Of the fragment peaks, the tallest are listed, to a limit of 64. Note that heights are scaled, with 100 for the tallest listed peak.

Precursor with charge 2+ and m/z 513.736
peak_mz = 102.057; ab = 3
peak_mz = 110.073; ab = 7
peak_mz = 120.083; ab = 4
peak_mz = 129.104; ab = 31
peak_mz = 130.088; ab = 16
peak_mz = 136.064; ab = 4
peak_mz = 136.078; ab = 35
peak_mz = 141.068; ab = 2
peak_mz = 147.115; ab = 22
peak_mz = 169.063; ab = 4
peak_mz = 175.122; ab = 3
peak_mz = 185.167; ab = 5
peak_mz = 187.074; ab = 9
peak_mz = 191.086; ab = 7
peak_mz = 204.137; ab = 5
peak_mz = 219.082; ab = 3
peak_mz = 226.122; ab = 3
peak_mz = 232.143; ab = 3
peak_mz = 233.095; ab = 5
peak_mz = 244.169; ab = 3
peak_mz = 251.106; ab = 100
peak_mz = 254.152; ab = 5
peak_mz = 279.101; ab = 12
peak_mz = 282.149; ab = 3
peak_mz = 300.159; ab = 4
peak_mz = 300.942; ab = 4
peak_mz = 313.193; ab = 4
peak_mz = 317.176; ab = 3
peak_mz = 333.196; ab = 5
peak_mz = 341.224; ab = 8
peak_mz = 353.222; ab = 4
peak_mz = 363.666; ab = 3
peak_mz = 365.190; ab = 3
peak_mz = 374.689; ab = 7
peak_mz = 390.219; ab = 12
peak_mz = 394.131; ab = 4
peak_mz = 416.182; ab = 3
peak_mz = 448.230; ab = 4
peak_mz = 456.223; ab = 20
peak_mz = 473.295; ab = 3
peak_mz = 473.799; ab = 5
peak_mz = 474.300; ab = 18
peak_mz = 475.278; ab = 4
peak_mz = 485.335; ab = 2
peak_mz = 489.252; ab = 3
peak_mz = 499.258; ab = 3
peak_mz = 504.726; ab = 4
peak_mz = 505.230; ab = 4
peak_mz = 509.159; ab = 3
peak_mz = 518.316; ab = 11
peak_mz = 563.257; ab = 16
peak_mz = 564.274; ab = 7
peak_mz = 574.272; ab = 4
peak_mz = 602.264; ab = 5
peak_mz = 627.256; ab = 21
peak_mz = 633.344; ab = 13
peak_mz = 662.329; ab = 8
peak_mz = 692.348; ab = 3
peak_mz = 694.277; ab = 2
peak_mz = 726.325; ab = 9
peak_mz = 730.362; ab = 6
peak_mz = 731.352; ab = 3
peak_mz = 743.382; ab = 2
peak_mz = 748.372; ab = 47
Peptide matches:
1. DYDDKGWK, probability 0.99
Elemental formula: C46H63N11O16
Intensity explained: 62%
Bond coverage: 7 of 7
Order not shown by the fragments: none
Annotated peaks:
peak_mz = 102.057; ab = 3; label = unknown
peak_mz = 110.073; ab = 7; label = unknown
peak_mz = 120.083; ab = 4; label = unknown
peak_mz = 129.104; ab = 31; label = y1-18
peak_mz = 130.088; ab = 16; label = y1-17
peak_mz = 136.064; ab = 4; label = unknown
peak_mz = 136.078; ab = 35; label = imm. Y
peak_mz = 141.068; ab = 2; label = unknown
peak_mz = 147.115; ab = 22; label = y1
peak_mz = 169.063; ab = 4; label = unknown
peak_mz = 175.122; ab = 3; label = unknown
peak_mz = 185.167; ab = 5; label = unknown
peak_mz = 187.074; ab = 9; label = unknown
peak_mz = 191.086; ab = 7; label = unknown
peak_mz = 204.137; ab = 5; label = unknown
peak_mz = 219.082; ab = 3; label = unknown
peak_mz = 226.122; ab = 3; label = unknown
peak_mz = 232.143; ab = 3; label = unknown
peak_mz = 233.095; ab = 5; label = unknown
peak_mz = 244.169; ab = 3; label = unknown
peak_mz = 251.106; ab = 100; label = a2
peak_mz = 254.152; ab = 5; label = unknown
peak_mz = 279.101; ab = 12; label = b2
peak_mz = 282.149; ab = 3; label = unknown
peak_mz = 300.159; ab = 4; label = unknown
peak_mz = 300.942; ab = 4; label = unknown
peak_mz = 313.193; ab = 4; label = unknown
peak_mz = 317.176; ab = 3; label = y5^2
peak_mz = 333.196; ab = 5; label = y2
peak_mz = 341.224; ab = 8; label = unknown
peak_mz = 353.222; ab = 4; label = unknown
peak_mz = 363.666; ab = 3; label = unknown
peak_mz = 365.190; ab = 3; label = unknown
peak_mz = 374.689; ab = 7; label = y6^2
peak_mz = 390.219; ab = 12; label = y3
peak_mz = 394.131; ab = 4; label = b3
peak_mz = 416.182; ab = 3; label = int(DDKG)
peak_mz = 448.230; ab = 4; label = unknown
peak_mz = 456.223; ab = 20; label = y7^2
peak_mz = 473.295; ab = 3; label = unknown
peak_mz = 473.799; ab = 5; label = unknown
peak_mz = 474.300; ab = 18; label = unknown
peak_mz = 475.278; ab = 4; label = unknown
peak_mz = 485.335; ab = 2; label = unknown
peak_mz = 489.252; ab = 3; label = unknown
peak_mz = 499.258; ab = 3; label = unknown
peak_mz = 504.726; ab = 4; label = prec-18^2
peak_mz = 505.230; ab = 4; label = prec-18^2+i
peak_mz = 509.159; ab = 3; label = b4
peak_mz = 518.316; ab = 11; label = y4
peak_mz = 563.257; ab = 16; label = unknown
peak_mz = 564.274; ab = 7; label = unknown
peak_mz = 574.272; ab = 4; label = unknown
peak_mz = 602.264; ab = 5; label = unknown
peak_mz = 627.256; ab = 21; label = unknown
peak_mz = 633.344; ab = 13; label = y5
peak_mz = 662.329; ab = 8; label = unknown
peak_mz = 692.348; ab = 3; label = unknown
peak_mz = 694.277; ab = 2; label = b6
peak_mz = 726.325; ab = 9; label = unknown
peak_mz = 730.362; ab = 6; label = y6-18
peak_mz = 731.352; ab = 3; label = y6-17
peak_mz = 743.382; ab = 2; label = unknown
peak_mz = 748.372; ab = 47; label = y6

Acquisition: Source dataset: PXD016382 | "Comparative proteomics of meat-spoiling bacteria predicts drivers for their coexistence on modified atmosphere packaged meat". Sample conditions: material: bacterial cells; medium: meat simulation medium; time: exponential growth phase. The proteins had been digested by trypsin. MS instrument: Q Exactive HF-X | fragmentation: HCD.